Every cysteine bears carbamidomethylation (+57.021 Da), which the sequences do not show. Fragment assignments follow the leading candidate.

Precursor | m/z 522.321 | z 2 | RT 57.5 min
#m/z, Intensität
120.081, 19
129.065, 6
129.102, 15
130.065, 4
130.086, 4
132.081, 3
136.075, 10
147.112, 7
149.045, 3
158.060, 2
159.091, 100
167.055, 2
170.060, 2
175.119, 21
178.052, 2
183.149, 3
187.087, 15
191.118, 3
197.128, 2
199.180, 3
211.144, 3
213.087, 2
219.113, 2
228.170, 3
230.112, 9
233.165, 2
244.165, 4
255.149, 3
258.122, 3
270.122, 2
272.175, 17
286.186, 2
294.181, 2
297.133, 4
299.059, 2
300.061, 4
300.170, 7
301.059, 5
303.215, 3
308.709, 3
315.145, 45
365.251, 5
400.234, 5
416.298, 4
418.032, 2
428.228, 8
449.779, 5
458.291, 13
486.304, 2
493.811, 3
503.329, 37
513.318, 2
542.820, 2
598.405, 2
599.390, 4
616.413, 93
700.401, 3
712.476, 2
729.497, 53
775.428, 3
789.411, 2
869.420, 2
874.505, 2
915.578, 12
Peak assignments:
* 175.12 = y1+
* 303.22 = y2+
* 416.30 = y3+
* 503.33 = y4+
* 616.41 = y5+
* 308.71 = y5++
* 729.50 = y6+
* 365.25 = y6++
* 915.58 = y7+
* 458.29 = y7++
* 493.81 = y8++
* 129.07 = b2+
* 315.15 = b3+
* 428.23 = b4+
* 286.19 = y2-NH3+
* 486.30 = y4-NH3+
* 598.41 = y5-H2O+
* 599.39 = y5-NH3+
* 712.48 = y6-NH3+
* 449.78 = y7-NH3++
* 297.13 = b3-H2O+
* 400.23 = a4+
* 513.32 = precursor-H2O++
* 258.12 = internal AW
* 272.18 = internal WI-CO
* 300.17 = internal WI
* 159.09 = imm W
Proposed sequence: GAWILSLKR
Certainty: 99%
Could also be: none
Modifications: none | Monoisotopic mass: 1042.6287 Da | Intensity explained: 75% | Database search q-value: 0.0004 | Protein's organism: Dicentrarchus labrax | Neutral mass: 1042.627 Da | Order not fixed by the main ion series: none

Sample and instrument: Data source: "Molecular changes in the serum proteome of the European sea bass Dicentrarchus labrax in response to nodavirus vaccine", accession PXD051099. The biological material was derived from Dicentrarchus labrax. Conditions of this sample: material: blood serum. Proteins were proteolysed with trypsin. Instrument | Orbitrap Exploris 480.